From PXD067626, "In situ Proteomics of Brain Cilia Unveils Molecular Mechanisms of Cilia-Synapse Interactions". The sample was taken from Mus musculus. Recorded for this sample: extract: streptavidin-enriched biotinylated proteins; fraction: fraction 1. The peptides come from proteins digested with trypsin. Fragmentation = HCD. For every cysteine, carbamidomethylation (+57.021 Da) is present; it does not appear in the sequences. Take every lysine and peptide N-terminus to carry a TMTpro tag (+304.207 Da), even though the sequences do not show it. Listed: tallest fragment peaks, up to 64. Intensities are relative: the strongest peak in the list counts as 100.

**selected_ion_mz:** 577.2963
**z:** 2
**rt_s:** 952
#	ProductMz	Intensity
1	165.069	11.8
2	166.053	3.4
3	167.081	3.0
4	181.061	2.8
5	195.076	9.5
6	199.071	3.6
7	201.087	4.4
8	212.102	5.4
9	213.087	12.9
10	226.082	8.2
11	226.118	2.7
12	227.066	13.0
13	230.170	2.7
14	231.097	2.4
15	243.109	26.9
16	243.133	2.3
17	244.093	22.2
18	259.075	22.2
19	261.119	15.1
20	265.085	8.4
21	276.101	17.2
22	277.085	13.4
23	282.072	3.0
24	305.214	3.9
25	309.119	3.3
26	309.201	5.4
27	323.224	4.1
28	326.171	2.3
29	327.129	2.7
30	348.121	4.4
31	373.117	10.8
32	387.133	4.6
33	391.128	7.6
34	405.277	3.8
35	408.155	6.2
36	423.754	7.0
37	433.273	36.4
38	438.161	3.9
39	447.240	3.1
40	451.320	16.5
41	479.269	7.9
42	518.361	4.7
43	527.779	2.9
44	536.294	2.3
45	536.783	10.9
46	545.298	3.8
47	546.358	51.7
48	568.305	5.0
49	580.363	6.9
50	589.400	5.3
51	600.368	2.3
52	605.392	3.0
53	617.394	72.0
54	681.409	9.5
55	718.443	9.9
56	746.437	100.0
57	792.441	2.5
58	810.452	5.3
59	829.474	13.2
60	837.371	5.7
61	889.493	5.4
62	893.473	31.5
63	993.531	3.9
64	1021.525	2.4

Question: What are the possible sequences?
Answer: QLAEM[Oxidation]QN
Certainty: confident, 99%

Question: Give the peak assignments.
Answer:
ion	m/z
y2+	261.119
y3+	408.155
b1+	433.273
b2+	546.358
b3+	617.394
b4+	746.437
b5+	893.473
b6+	1021.525
y2-H2O+	243.109
y2-NH3+	244.093
y3-NH3+	391.128
b3-NH3+	600.368
b5-CH4SO+	829.474
a1+	405.277
a2+	518.361
a3+	589.400
a4+	718.443
a6+	993.531
p-CH4SO++	545.298
int AE	201.087
int EM[Oxidation]-H2O	259.075
int M[Oxidation]Q	276.101
int EM[Oxidation]	277.085
int AEM[Oxidation]	348.121
intact tag	305.214

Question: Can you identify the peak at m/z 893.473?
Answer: Ion: b5+. m/z: 893.473. Corresponds to the first 5 residues (QLAEM), charge 1+.

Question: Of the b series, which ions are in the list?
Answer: b1, b2, b3, b4, b5 and b6.

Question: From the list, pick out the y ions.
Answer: y2 and y3.

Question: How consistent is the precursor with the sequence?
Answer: Calculated m/z 577.2958 implies an error of +0.9 ppm.